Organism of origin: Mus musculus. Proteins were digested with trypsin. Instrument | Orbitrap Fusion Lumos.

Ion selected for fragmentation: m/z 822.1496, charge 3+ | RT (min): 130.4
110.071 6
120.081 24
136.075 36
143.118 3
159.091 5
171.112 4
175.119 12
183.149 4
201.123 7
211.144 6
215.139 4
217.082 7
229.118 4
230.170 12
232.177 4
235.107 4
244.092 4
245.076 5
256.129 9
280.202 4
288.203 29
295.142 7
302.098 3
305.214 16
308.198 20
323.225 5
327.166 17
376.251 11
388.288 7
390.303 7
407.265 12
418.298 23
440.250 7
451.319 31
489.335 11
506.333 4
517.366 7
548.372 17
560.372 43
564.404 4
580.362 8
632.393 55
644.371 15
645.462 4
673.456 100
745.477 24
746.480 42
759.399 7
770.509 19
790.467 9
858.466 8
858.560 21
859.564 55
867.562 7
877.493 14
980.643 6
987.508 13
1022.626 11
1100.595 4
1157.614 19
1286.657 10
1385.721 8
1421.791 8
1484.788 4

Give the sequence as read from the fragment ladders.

A precursor at m/z 822.1496 with charge 3+ means a neutral mass of 2463.427 Da.

y series from the C-terminal end, starting value H2O + H+ (19.018):
y1 175.119: +156.101 = R
y2 288.203: +113.084 = L/I
y? 644.371: +356.168 = a gap that this step does not resolve
y? 759.399: +115.028 = D
y? 858.466: +99.067 = V
y? 987.508: +129.042 = E
y? 1100.595: +113.087 = L/I
y? 1157.614: +57.019 = G
y? 1286.657: +129.043 = E
y? 1385.721: +99.064 = V
y? 1484.788: +99.067 = V
From the final y ion to the full peptide (MH+): 979.65 = a gap that this step does not resolve

b series, read from the N-terminus, starting from a proton (1.007):
b1 376.251: +375.244 = A with the terminal +304.21
b2 489.335: +113.084 = L/I
b3 560.372: +71.037 = A
b4 673.456: +113.084 = L/I
b5 770.509: +97.053 = P
b6 867.562: +97.053 = P
b7 980.643: +113.081 = L/I

The steps fix (tmtpro)-ALALPPLVVEGLEVD<gap 356.168>LR, where a mass stands for residues that they leave open. L stands for leucine or isoleucine, which have the same mass.

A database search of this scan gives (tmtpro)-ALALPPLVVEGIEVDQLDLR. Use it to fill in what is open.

Gap 356.168 -> QLD (356.170)
Calculated mass 2463.427 Da; observed 2463.427 Da.

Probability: 99%
Assigned peaks: 175.119 -> y1+, 288.203 -> y2+, 305.214 -> tag ion, 308.198 -> internal LPP, 376.251 -> b1+, 407.265 -> internal PPLV, 489.335 -> b2+, 506.333 -> internal PPLVV, 560.372 -> b3+, 644.371 -> y5+, 645.462 -> a4+, 673.456 -> b4+, 759.399 -> y6+, 770.509 -> b5+, 858.466 -> y7+, 867.562 -> b6+, 980.643 -> b7+, 987.508 -> y8+, 1100.595 -> y9+, 1157.614 -> y10+, 1286.657 -> y11+, 1385.721 -> y12+, 1484.788 -> y13+